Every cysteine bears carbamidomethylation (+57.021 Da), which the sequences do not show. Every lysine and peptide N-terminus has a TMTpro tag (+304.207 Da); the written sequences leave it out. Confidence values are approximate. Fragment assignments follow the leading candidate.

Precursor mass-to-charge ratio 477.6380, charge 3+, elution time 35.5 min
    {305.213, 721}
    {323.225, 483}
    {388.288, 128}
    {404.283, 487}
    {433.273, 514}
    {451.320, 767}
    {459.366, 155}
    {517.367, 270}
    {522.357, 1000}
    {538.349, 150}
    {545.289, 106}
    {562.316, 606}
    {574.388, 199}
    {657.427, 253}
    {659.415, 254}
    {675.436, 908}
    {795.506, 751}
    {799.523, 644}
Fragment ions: 451.320 (y1 +K) | 522.357 (y2 +A) | 659.415 (y3 +H) | 404.283 (b1 +V) | 517.367 (b2 +I) | 574.388 (b3 +G) | 675.436 (b4 +T) | 657.427 (b4-H2O) | 305.213 (cleaved tag)
Top candidate: VIGTPHAK
Certainty: very high, 99%
Chemical formula: C53[13C]14H113N13[15N]4O16 | Error: +1.4 ppm | Intensity explained: 58% | Backbone bonds with an ion: 7 of 7 | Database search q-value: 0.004 | Protein: Nucleolus and neural progenitor protein (NEPRO, Q6NW34) | Precursor neutral mass: 1429.892 Da

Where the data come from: Sample organism: Homo sapiens. Experimental condition: run type: fraction series; extract: whole proteome (no phospho-enrichment); tmt channels: vehicle (DMSO) or ALK inhibitor (AL1), monoculture or coculture with fibroblasts, 4 replicates each; fraction: 21. enzyme=trypsin. These spectra were measured on Q Exactive.